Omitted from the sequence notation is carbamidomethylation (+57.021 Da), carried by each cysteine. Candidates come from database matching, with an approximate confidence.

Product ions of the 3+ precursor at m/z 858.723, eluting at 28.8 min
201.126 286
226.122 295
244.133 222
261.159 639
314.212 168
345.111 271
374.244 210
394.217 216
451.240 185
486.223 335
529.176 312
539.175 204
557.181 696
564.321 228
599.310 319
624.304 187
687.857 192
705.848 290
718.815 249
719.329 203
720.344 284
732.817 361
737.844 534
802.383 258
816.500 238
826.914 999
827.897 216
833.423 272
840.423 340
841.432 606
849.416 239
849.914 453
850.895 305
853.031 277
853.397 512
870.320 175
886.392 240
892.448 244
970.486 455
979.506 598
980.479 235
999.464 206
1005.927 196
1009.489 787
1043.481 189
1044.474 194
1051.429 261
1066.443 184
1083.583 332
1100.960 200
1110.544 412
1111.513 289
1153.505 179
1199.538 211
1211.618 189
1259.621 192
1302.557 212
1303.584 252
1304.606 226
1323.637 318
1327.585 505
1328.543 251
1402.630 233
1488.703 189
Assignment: CGDSHPESPVGFGHMSTTGCVLNK 90%
PTMs: only the fixed ones
Matched intensity: 30%
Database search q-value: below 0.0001
Species: Homo sapiens
Neutral mass: 2573.147 Da
Order taken from the database: C1-H5, P6-S8, P9-V10, G11-F12, T17-C20, N23-K24
Ions assigned: 244.133 [y2-NH3]; 261.159 [y2]; 374.244 [y3]; 539.175 [b5-H2O]; 557.181 [b5]; 624.304 [y11(2+)]; 732.817 [b14(2+)]; 853.031 [precursor-NH3(3+)]; 870.320 [b8]; 892.448 [y8]; 979.506 [y9]; 1009.489 [y19(2+)]; 1051.429 [b20(2+)]; 1066.443 [b10]; 1100.960 [b21(2+)]; 1110.544 [y10]; 1304.606 [y12]

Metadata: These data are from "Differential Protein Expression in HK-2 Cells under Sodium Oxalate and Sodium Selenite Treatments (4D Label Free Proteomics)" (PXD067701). The sample was prepared from Homo sapiens. The sample was digested using trypsin. Instrument: Q Exactive (fragmentation by HCD).